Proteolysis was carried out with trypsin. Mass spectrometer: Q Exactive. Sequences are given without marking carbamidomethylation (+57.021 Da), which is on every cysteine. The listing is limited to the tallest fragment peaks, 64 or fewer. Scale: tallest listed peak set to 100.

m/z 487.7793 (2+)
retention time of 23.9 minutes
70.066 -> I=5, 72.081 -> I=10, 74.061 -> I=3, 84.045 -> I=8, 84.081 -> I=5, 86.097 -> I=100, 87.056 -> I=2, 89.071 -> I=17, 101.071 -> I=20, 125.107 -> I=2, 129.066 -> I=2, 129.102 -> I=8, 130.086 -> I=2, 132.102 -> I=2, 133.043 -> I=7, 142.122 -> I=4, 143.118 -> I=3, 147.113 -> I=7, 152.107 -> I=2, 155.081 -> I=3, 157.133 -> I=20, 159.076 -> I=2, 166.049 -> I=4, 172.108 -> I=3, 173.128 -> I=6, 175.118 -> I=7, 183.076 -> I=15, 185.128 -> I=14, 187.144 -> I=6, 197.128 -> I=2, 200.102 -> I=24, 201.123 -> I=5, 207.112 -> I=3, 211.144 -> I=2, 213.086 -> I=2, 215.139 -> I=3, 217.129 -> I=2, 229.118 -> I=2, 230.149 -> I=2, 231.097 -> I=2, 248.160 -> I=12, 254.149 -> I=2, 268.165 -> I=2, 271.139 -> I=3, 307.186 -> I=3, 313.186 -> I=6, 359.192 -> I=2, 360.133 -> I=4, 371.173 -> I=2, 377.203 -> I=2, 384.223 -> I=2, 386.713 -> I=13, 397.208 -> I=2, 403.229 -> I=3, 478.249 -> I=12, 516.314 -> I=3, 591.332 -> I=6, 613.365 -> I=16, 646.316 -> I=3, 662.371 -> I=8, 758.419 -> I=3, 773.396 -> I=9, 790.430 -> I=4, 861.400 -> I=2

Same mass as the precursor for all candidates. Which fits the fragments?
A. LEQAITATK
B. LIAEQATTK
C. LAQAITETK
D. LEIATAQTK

Candidate C. Match counts for b and y ions: 2 for A, 2 for B, 10 for C and 2 for D.

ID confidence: almost certain, 99%
Matched peaks:
147.113  y1
248.160  y2
377.203  y3
478.249  y4
591.332  y5
662.371  y6
790.430  y7
185.128  b2
313.186  b3
384.223  b4
129.102  y1-H2O
130.086  y1-NH3
230.149  y2-H2O
359.192  y3-H2O
773.396  y7-NH3
386.713  y7-H2O^2
157.133  a2
187.144  internal IT-CO
197.128  internal IT-H2O
213.086  internal TE-H2O
215.139  internal IT
231.097  internal TE
271.139  internal AQA
74.061  imm(T)
84.045  imm(E-H2O)
84.081  imm(K-NH3)
86.097  imm(L/I)
101.071  imm(Q)
Looks chimeric with: AQCPIVER [z=2] - y1 175.118, b2 200.102, b3 360.133, y3 403.229, y4 516.314, y5 613.365